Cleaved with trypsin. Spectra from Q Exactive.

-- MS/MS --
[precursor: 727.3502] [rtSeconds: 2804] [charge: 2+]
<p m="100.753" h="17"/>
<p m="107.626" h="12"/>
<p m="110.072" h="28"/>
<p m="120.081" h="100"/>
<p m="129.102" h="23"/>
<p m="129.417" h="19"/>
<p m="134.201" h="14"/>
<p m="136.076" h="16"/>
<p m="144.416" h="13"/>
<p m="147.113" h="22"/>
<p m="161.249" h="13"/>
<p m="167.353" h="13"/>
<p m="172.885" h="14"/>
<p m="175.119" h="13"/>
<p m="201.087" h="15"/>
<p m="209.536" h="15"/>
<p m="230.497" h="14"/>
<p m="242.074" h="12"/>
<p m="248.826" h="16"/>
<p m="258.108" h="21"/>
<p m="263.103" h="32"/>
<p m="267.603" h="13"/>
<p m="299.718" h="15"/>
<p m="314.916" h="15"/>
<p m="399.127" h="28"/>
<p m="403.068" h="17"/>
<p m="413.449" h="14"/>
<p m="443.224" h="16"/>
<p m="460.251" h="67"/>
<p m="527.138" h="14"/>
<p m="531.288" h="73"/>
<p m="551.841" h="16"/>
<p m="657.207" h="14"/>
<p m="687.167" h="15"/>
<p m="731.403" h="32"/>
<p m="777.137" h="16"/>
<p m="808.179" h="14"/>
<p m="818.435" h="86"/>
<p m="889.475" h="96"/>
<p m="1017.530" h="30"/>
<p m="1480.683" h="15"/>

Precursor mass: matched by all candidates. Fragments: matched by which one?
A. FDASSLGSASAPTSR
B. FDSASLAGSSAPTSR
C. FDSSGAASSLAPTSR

Candidate C.

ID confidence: very high
Fragment matches: y1 at 175.119, y4 at 460.251, y5 at 531.288, y7 at 731.403, y8 at 818.435, y9 at 889.475, y11 at 1017.530, b2 at 263.103, y4-NH3 at 443.224, Imm-F at 120.081